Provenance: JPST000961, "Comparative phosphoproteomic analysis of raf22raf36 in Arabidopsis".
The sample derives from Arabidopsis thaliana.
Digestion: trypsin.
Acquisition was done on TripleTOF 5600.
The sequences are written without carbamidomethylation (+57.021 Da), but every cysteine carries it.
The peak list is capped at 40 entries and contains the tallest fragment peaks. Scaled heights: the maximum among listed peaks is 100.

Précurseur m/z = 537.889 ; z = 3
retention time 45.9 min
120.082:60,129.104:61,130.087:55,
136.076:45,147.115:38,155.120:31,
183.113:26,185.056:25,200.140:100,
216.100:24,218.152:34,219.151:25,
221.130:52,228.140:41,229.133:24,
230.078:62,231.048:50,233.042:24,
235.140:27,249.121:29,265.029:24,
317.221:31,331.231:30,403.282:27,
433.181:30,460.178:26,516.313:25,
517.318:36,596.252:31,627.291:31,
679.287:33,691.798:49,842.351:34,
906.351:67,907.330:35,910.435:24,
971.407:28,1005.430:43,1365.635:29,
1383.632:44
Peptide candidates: no reliable match